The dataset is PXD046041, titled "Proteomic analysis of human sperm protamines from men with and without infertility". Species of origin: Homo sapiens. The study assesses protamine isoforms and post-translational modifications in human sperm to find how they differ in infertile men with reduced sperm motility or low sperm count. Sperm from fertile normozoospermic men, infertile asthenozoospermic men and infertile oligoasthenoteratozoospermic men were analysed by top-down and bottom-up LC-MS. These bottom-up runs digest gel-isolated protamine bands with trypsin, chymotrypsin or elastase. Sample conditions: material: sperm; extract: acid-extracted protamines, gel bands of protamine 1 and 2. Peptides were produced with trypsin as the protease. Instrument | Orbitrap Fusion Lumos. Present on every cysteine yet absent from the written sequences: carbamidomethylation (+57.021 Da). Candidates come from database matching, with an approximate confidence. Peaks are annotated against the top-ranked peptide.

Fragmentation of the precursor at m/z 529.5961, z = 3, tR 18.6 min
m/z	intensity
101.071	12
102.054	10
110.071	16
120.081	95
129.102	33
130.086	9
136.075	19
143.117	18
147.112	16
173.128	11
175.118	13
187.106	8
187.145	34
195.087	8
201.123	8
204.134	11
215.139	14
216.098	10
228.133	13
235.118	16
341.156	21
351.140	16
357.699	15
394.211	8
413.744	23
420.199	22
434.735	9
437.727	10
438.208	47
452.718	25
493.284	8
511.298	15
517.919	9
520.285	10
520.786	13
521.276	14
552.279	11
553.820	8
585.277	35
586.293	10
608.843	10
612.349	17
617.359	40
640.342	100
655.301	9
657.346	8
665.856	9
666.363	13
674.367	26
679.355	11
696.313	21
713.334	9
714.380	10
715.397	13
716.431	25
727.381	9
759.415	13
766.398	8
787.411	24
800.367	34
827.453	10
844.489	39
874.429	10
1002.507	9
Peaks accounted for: 341.156 -> y3 +HGQ, 438.208 -> y4 +P, 585.277 -> y5 +F, 713.334 -> y6 +Q, 800.367 -> y7 +S, 511.298 -> b5, 640.342 -> b6 +E, 787.411 -> b7 +F, 394.211 -> b7^2, 874.429 -> b8 +S, 437.727 -> b8^2, 1002.507 -> b9 +Q, 420.199 -> y4-18, 696.313 -> y6-17, 493.284 -> b5-18, 612.349 -> a6, 759.415 -> a7, 101.071 -> imm(Q), 102.054 -> imm(E), 110.071 -> imm(H), 120.081 -> imm(F)
Matches: {"GRLPSEFSQFPHGQ": "99%"}
Modifications: none
Formula: C71H103N21O21
Monoisotopic mass: 1585.7637 Da
Precursor mass error: +1.7 ppm
Matched intensity: 46%
Bonds covered: 7 of 13
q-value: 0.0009
Observed mass: 1585.766 Da
Cleavage: one end was not made by the enzyme